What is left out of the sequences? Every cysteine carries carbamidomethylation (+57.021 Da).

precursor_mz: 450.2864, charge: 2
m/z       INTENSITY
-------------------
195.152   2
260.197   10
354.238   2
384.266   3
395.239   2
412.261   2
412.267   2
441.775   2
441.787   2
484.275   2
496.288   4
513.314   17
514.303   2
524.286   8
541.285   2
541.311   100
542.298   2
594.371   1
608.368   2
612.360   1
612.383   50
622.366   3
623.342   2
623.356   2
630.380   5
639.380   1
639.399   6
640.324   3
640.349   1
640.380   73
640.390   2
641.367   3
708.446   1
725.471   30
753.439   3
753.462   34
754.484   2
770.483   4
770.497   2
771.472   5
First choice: RLAAEVLK - high
Mods: none | Elemental formula: C40H74N12O11 | Bonds covered: 5 of 7 | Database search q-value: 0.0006 | Protein's organism: Candidatus Lokiarchaeum | Measured neutral mass: 898.558 Da | Order not shown by the fragments: R1-L2
What each peak is: y2 (260.197), b4-17 (395.239), b4 (412.267), p-17(2+) (441.775), a5 (513.314), b5-17 (524.286), b5 (541.311), a6 (612.383), b6-18 (622.366), b6-17 (623.356), y6 (630.380), b6 (640.380), a7 (725.471), b7 (753.462)

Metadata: Biological source: Candidatus Lokiarchaeum ossiferum. Recorded for this sample: material: formaldehyde-crosslinked cell lysate; treatment: anti-Lokiactin antibody pull-down; extract: immunoprecipitation, on-bead digest. Digestion was done with trypsin. Instrument used: timsTOF HT.